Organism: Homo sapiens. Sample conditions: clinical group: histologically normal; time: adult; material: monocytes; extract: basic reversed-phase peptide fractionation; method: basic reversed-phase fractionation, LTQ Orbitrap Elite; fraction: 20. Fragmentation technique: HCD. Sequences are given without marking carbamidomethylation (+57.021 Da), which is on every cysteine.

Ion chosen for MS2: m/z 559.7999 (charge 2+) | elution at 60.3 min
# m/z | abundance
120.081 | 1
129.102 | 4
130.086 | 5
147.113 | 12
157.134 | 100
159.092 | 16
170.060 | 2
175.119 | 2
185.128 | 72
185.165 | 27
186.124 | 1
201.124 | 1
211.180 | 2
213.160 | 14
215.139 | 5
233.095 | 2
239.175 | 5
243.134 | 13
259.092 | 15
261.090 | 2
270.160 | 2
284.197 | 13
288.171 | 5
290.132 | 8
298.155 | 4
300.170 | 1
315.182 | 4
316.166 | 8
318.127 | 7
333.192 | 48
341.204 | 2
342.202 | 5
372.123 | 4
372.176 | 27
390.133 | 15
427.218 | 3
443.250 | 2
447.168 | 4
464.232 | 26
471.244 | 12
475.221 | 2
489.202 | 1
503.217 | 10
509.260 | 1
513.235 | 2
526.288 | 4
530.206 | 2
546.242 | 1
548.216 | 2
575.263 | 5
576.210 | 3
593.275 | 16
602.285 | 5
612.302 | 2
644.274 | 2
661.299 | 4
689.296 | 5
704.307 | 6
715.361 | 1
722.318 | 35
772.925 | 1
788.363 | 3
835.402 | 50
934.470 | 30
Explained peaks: 147.113 [y(1)], 333.192 [y(2)], 464.232 [y(3)], 593.275 [y(4)], 722.318 [y(5)], 835.402 [y(6)], 934.470 [y(7)], 185.128 [b(2)], 284.197 [b(3)], 129.102 [y(1)-H2O], 130.086 [y(1)-NH3], 315.182 [y(2)-H2O], 316.166 [y(2)-NH3], 575.263 [y(4)-H2O], 704.307 [y(5)-H2O], 157.134 [a(2)], 185.165 [int(LV-CO)], 213.160 [int(LV)], 215.139 [int(LE-CO)], 233.095 [int(EM-CO)], 243.134 [int(LE)], 259.092 [int(EE)], 261.090 [int(EM)], 290.132 [int(MW-CO)], 318.127 [int(MW)], 342.202 [int(VLE)], 372.123 [int(EEM-H2O)], 372.176 [int(LEE)], 390.133 [int(EEM)], 447.168 [int(EMW)], 471.244 [int(VLEE)], 503.217 [int(LEEM)], 576.210 [int(EEMW)], 159.092 [imm W]
Rank 1: ALVLEEMWK
Probability correct: 99%
Other candidates: none
Mods: none; Molecular formula: C52H83N11O14S; Calculated monoisotopic mass: 1117.5842 Da; Error: +1.0 ppm; Protein match: Tubulin--tyrosine ligase-like protein 12 (TTLL12, Q14166); Precursor neutral mass: 1117.585 Da; Stretches of unproven order: A1-L2